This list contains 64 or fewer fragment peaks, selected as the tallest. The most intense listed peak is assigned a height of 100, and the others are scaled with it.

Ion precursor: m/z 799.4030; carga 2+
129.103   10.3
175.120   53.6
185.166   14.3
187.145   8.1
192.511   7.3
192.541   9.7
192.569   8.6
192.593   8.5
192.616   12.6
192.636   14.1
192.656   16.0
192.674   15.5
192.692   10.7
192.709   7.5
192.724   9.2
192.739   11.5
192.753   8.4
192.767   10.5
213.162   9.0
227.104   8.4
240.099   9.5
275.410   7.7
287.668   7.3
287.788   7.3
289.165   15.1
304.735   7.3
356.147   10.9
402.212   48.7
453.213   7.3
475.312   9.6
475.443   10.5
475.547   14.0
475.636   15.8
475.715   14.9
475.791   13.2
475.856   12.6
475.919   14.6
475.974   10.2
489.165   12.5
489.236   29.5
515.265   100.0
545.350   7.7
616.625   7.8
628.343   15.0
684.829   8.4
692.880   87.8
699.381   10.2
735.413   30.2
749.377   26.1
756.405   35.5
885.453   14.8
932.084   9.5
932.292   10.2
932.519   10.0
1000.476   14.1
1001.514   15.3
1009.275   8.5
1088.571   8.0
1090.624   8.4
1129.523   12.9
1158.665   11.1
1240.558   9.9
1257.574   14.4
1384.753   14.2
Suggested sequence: VLQQEDEGALPENR
Conf.: 99%
Mods: none | Elemental formula: C66H108N20O26 | Explained intensity: 31% | Backbone bonds with an ion: 11 of 13 | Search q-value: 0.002 | Organism: Homo sapiens | Neutral mass: 1596.791 Da | Termini: one end was not made by the enzyme
Fragment matches: 515.265 [y4]; 175.120 [y1]; 756.405 [y7]; 289.165 [y2]; 628.343 [y5]; 885.453 [y8]; 1257.574 [y11]; 185.166 [a2]; 1000.476 [y9]; 1129.523 [y10]; 699.381 [y6]; 1240.558 [y11-NH3]; 213.162 [b2]

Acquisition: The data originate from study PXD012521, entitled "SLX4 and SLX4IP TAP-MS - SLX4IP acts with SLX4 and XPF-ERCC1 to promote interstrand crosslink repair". Origin (species): Homo sapiens. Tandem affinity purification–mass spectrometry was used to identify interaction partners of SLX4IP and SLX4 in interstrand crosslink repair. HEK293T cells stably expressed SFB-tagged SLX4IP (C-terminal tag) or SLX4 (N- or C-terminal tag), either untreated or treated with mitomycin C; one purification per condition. Experimental condition: strain: HEK293T; material: cells; treatment: mitomycin C; dose: 100 ng/ml; time: 24 h; extract: tandem affinity purification (streptavidin and S-protein beads). The digestion used trypsin. Acquisition: HCD on Q Exactive.